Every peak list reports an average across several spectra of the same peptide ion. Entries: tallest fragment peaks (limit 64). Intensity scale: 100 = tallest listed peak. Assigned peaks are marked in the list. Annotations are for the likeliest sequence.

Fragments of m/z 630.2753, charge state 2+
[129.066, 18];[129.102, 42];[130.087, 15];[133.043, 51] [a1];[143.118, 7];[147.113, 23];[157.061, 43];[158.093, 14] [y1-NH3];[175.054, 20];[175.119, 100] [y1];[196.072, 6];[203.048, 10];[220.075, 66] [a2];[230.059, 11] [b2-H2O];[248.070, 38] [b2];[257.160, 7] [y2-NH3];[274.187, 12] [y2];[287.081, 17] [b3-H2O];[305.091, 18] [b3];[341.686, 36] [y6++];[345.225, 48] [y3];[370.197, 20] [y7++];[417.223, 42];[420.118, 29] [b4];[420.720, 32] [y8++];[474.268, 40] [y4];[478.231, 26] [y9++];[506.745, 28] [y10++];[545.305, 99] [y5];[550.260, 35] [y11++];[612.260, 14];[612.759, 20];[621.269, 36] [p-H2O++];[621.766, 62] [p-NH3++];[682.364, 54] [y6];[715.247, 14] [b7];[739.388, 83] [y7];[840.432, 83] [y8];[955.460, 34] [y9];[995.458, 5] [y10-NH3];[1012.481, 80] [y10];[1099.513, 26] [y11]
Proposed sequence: C[+57.0215]SGDTGHAEAVR
Reliability: firm
PTMs: carbamidomethylation on C1; Molecular formula: C48H78N18O20S; Species: Escherichia coli; Residues whose order the peaks leave open: none

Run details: Origin (species): Escherichia coli. The technique used to fragment the peptides was HCD.